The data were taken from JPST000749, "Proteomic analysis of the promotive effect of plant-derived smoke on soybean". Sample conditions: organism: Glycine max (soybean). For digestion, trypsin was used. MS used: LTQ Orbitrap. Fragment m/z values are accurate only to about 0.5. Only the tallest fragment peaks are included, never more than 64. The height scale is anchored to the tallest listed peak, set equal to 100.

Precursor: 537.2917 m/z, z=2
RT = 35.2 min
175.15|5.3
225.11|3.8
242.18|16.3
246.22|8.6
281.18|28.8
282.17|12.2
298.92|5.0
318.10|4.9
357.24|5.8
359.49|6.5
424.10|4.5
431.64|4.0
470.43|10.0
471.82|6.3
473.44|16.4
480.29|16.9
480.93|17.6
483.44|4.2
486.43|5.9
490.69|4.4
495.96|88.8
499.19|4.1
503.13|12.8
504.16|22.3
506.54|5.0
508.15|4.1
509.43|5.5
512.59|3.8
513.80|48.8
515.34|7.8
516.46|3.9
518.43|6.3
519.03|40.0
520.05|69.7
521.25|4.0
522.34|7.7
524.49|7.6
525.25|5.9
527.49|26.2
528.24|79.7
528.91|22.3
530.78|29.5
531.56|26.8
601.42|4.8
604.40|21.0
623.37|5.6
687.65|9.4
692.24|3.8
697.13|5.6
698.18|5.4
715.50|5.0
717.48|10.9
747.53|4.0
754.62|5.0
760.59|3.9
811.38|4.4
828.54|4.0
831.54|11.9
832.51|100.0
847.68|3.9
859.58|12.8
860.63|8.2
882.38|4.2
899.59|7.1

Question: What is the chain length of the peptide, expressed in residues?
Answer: Length: 9 residues.

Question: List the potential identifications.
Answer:
  LQDLMNIAR (confident, 99%)

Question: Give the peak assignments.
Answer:
y(1) 175.15
b(2)-17 225.11
b(2) 242.18
y(2) 246.22
b(3) 357.24
b(4) 470.43
y(4) 473.44
y(8)^2 480.93
p-18^2 528.24
b(5) 601.42
y(5) 604.40
b(6) 715.50
y(6) 717.48
b(7)-17 811.38
b(7) 828.54
y(7) 832.51
b(8) 899.59

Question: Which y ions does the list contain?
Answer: y1, y2, y4, y5, y6, y7 and y8.

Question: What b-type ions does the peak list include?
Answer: b2, b3, b4, b5, b6, b7 and b8.